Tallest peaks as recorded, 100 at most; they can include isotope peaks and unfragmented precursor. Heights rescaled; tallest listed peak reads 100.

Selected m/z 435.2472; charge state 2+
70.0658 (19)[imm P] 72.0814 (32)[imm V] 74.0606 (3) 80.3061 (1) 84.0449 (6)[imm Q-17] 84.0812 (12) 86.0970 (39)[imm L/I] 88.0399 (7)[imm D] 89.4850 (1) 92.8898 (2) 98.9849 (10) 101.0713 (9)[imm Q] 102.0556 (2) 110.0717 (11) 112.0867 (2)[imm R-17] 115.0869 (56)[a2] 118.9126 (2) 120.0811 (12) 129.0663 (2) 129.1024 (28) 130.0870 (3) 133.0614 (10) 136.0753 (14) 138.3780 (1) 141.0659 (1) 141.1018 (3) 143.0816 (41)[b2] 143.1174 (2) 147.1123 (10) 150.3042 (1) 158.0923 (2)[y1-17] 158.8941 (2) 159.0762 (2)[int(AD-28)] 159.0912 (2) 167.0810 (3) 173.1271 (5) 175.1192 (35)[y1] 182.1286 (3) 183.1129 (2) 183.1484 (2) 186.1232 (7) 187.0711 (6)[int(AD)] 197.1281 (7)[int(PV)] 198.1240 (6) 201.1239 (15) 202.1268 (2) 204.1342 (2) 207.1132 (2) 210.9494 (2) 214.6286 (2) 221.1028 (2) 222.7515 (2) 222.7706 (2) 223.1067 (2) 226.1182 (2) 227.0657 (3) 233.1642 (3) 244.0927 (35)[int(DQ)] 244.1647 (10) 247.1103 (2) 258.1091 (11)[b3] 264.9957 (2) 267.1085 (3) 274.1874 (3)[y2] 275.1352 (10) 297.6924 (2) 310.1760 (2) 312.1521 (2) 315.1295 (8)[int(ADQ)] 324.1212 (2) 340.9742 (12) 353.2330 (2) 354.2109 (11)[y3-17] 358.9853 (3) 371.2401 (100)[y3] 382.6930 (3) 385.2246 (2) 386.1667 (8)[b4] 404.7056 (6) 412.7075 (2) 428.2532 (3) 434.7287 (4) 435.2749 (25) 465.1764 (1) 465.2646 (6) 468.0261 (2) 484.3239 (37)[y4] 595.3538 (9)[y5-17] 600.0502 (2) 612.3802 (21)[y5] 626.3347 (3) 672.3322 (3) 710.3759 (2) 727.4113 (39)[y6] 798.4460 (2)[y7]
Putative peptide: AADQIPVR
Est. probability: 99%
Modified residues: none
Monoisotopic mass: 868.4767 Da
Precursor error: +3.7 ppm
Bonds covered: 7 of 7
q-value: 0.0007

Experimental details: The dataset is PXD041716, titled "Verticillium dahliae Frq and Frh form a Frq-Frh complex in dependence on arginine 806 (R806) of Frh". Derived from Verticillium dahliae JR2. Recorded for this sample: strain: JR2; material: mycelium; medium: simulated xylem medium; time: 2 days; extract: GFP pull-down eluate. Proteins were proteolysed with trypsin. What were the spectra measured on? Q Exactive HF. Peaks come from MaxQuant's processed lists, in which most multiply charged fragments are given as 1+.